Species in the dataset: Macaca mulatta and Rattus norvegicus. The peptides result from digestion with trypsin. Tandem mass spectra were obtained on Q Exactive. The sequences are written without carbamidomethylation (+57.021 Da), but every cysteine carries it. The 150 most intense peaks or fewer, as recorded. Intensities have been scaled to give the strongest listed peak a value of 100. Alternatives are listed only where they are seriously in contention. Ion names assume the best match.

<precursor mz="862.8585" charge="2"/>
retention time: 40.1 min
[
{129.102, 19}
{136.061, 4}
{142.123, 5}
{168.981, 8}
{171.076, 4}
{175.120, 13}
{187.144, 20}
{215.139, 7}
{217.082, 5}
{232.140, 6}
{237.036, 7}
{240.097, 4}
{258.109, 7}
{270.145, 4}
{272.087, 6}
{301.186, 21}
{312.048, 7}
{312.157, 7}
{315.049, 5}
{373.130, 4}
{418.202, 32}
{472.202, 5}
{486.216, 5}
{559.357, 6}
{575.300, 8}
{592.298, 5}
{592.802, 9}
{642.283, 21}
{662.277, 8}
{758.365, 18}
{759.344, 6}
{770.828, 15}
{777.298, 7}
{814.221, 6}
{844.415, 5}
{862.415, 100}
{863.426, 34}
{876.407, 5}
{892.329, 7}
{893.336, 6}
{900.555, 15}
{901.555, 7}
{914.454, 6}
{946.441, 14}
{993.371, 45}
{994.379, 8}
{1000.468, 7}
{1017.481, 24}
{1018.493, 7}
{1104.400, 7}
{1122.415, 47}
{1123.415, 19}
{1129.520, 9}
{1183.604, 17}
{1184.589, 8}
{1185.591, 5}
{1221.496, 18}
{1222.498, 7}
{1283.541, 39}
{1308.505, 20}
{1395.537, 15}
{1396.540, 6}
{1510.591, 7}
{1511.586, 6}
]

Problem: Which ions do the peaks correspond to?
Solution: 175.12 y_1 +R | 232.14 y_2 +G | 418.20 y_4 +GE | 662.28 y_6 +ED | 777.30 y_7 +D | 892.33 y_8 +D | 993.37 y_9 +T | 1122.42 y_10 +Q[Deamidated] | 1221.50 y_11 +V | 1308.51 y_12 +S | 1395.54 y_13 +S | 1510.59 y_14 +D | 215.14 b_2 +IT | 1104.40 y_10-H2O | 312.16 b_3-H2O | 486.22 b_5-H2O | 187.14 a_2 | 217.08 int(TD) | 893.34 y_8 iso1 | 994.38 y_9 iso1 | 1123.42 y_10 iso1 | 1222.50 y_11 iso1 | 1396.54 y_13 iso1 | 1511.59 y_14 iso1

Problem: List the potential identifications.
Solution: ITDSSVQ[Deamidated]TDDEDGEGR
Chance of being right: 0.99